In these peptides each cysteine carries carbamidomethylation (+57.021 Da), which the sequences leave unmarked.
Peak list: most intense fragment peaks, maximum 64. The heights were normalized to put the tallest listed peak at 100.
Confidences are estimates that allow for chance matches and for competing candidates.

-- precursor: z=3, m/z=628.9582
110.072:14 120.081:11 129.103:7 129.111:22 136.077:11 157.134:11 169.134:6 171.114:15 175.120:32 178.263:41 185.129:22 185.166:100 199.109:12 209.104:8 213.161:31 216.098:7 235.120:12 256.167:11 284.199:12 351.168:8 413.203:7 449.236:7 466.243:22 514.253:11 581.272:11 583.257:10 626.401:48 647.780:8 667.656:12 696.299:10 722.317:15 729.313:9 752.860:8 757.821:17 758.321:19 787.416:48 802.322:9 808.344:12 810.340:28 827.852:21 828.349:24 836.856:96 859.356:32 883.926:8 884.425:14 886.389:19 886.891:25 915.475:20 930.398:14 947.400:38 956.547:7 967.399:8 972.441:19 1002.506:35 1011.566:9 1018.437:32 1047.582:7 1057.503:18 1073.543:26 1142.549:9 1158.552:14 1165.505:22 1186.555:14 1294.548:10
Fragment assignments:
| m/z | ion |
|---|---|
| 185.166 | a2 |
| 836.856 | y14++ |
| 947.400 | y7 |
| 1018.437 | y8 |
| 175.120 | y1 |
| 213.161 | b2 |
| 810.340 | y6 |
| 886.891 | y15++ isotope |
| 828.349 | y14-NH3++ |
| 466.243 | y3 |
| 1165.505 | y9 |
| 827.852 | y14-H2O++ |
| 758.321 | y12++ isotope |
| 886.389 | y15++ |
| 757.821 | y12++ |
| 110.072 | immonium H |
| 808.344 | y13++ |
| 581.272 | y4 |
| 120.081 | immonium F |
| 136.077 | immonium Y |
| 696.299 | y5 |
| 583.257 | y9++ |
| 1294.548 | y10 |
| 729.313 | y11++ |
| 209.104 | int AH |
| 647.780 | y10++ |
| 216.098 | int GTG |
Likeliest peptide: IVGTGYEFAHNDDYQR 0.99
Modifications: none; Intensity explained: 52%; Backbone bonds with an ion: 14 of 15; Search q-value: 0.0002; Protein match: Nitrogenase protein alpha chain (RHE_PD00307, Q8KIP2); Residues: 378-393; Neutral mass: 1883.853 Da; Order not fixed by the main ion series: Y14-Q15

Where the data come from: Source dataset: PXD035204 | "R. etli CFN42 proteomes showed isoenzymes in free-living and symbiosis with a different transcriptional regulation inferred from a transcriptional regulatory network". Organism(s): Rhizobium etli CFN 42. Sample conditions: strain: CFN42; material: bacteroids from root nodules; setting: symbiosis with Phaseolus vulgaris; time: 18 days post-inoculation. Peptides were generated by digestion with trypsin. Peptides were fragmented with HCD and the spectra were recorded on LTQ.